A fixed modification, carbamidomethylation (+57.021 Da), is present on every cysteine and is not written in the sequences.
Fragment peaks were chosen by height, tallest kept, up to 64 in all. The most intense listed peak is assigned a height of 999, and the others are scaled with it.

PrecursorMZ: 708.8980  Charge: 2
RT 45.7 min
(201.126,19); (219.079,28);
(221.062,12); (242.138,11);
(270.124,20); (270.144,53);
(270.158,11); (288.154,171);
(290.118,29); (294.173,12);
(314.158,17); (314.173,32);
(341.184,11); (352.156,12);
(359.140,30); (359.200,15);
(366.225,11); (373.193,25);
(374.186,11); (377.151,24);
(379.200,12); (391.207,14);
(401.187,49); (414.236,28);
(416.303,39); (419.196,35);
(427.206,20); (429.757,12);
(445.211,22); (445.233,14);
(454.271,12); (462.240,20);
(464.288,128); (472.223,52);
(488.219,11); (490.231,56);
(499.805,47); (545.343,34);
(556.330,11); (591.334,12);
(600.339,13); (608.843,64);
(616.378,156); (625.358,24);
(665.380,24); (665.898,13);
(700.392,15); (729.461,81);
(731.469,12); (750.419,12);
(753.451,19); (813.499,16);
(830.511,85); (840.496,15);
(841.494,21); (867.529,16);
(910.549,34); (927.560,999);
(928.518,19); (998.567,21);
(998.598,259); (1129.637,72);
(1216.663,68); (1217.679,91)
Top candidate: SLSMAPTIAELKR
Match probability: 0.99
Chemical formula: C61H109N17O19S; Calculated monoisotopic mass: 1415.7806 Da; Precursor mass error: +0.6 ppm; Residues whose order the peaks leave open: L11-R13
Fragment annotation:
927.560,y8
998.598,y9
288.154,b3
616.378,y5
464.288,y8^2+
830.511,y7
729.461,y6
1129.637,y10
1216.663,y11
608.843,y11^2+
490.231,b5
270.144,b3-H2O
472.223,b5-H2O
401.187,b4-H2O
499.805,y9^2+
416.303,y3
419.196,b4
910.549,y8-NH3
545.343,y4
314.173,int. IAE
290.118,int. SMA
219.079,int. SM
625.358,int. PTIAEL
665.380,y12^2+
462.240,a5
201.126,b2
813.499,y7-NH3
700.392,prec-NH3^2+

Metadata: Sample species: Adineta vaga. Sample details: material: whole animal soluble protein extract. The digest was prepared with trypsin. Instrument of acquisition: timsTOF Pro.